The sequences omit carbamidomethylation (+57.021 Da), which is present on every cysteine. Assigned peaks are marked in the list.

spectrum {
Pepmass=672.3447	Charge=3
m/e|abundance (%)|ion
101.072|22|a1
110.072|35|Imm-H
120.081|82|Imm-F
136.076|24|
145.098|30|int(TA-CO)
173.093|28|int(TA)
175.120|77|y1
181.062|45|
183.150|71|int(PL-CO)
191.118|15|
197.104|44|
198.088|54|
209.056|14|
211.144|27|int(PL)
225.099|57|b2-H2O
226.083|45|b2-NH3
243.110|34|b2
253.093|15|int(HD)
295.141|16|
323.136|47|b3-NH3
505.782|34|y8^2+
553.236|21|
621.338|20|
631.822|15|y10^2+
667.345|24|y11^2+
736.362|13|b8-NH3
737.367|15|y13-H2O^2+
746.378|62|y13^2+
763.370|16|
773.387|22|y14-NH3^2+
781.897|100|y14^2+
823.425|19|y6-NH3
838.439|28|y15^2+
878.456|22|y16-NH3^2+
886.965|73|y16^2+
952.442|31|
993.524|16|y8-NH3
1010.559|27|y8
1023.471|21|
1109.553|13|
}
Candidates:
1. QNPLAGTAHDAVFNTFRR, probability 0.90
Mods: none; Chemical formula: C88H135N29O26; Calculated monoisotopic mass: 2014.0133 Da; Error: -0.5 ppm; Explained intensity: 76%; Bonds covered: 8 of 17; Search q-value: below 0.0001; Source protein: Cytochrome b-c1 complex subunit 8 (qcr8, P48503); Location: 47-64; Taxon: Neurospora crassa; Order not fixed by the main ion series: Q1-N2, G6-T7, H9-D10, A11-R17

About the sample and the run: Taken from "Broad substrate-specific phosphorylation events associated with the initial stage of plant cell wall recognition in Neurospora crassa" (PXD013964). The origin of the sample is Neurospora crassa. Digested with trypsin. The data come from Q Exactive.